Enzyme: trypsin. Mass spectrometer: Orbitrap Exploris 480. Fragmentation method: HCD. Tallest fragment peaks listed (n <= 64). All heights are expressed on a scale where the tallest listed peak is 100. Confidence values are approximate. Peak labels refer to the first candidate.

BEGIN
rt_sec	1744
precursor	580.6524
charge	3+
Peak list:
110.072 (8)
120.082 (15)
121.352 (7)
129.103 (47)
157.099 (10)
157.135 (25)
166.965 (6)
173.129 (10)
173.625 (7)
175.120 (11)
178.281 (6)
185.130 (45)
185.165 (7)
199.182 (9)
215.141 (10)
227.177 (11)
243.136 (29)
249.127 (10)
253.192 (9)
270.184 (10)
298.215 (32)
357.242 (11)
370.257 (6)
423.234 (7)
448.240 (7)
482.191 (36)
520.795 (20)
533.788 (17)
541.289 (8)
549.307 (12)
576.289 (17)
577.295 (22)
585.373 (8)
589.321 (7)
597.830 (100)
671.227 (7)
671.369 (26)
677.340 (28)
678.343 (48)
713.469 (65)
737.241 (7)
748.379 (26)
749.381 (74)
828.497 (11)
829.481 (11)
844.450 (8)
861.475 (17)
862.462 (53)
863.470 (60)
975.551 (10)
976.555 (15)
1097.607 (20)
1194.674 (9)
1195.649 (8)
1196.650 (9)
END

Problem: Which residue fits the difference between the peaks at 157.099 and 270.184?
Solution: Observed difference: 113.085. Matching residue: leucine or isoleucine (L/I). Residue mass: 113.084.

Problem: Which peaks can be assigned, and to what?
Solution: [(597.83, "y11²⁺"), (713.47, "y6"), (129.10, "a2"), (482.19, "internal PGPDD"), (671.37, "y12²⁺"), (520.80, "y9²⁺"), (1097.61, "y10"), (120.08, "immonium F"), (549.31, "y10²⁺"), (357.24, "y6²⁺"), (828.50, "y7"), (270.18, "b3"), (157.10, "b2"), (589.32, "y11-NH3²⁺")]

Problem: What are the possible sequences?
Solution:
#1 GVIEFPGPDDPSLLRK, very high